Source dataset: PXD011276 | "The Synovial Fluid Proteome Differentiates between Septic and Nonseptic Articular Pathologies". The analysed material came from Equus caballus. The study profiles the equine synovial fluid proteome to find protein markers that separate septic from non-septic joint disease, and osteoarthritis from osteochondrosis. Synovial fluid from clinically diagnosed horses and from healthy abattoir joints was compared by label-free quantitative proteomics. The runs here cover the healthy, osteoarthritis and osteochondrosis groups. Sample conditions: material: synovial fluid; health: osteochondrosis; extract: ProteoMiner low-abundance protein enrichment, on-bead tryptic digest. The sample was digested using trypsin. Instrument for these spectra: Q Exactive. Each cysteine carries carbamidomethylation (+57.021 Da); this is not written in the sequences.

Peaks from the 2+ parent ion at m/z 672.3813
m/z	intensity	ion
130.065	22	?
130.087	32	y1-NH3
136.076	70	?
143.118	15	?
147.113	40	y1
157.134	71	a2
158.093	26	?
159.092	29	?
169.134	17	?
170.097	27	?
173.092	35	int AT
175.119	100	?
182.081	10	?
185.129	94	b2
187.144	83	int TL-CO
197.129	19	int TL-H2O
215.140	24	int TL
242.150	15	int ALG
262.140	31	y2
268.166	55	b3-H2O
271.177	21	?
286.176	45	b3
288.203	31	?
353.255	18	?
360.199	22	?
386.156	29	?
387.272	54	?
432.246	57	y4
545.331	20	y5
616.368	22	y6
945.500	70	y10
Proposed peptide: LATLGGSQALGLDK
Est. probability: 0.99
Lower-ranked matches: nothing close
Mods: none
Backbone bonds with an ion: 8 of 13
Order not fixed by the main ion series: L1-A2, G5-Q8, G11-L12